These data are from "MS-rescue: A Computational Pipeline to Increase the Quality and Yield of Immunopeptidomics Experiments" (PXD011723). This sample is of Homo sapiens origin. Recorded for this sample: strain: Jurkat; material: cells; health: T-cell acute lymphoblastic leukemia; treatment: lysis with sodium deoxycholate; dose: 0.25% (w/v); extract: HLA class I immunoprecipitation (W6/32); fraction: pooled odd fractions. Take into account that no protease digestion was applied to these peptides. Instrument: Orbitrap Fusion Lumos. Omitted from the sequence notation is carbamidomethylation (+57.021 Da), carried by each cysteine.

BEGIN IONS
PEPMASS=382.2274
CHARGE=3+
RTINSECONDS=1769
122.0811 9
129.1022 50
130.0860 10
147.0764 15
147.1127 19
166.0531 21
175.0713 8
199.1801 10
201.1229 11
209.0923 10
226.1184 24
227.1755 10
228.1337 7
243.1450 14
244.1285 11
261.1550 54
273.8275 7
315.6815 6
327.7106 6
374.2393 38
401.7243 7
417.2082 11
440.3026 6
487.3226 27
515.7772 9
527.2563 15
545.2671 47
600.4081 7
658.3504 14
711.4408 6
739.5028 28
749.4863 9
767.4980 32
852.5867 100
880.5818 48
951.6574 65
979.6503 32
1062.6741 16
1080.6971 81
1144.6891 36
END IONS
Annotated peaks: y1-H2O = 129.10, y1-NH3 = 130.09, a2 = 147.08, y1 = 147.11, b2 = 175.07, y2-H2O = 243.15, y2-NH3 = 244.13, y2 = 261.16, y3 = 374.24, b4 = 417.21, y4 = 487.32, b5-H2O = 527.26, b5 = 545.27, y5 = 600.41, b6 = 658.35, y6-NH3 = 711.44
Peptide candidates:
1) SSNKQILINK: very strong
Chemical formula: C49H89N15O16 | Calculated monoisotopic mass: 1143.6612 Da | Mass error: -0.7 ppm | Intensity explained: 37% | Source protein: DNA endonuclease RBBP8 (RBBP8, Q99708) | Location: 401-410 | Organism: Homo sapiens | Order taken from the database: N3-K4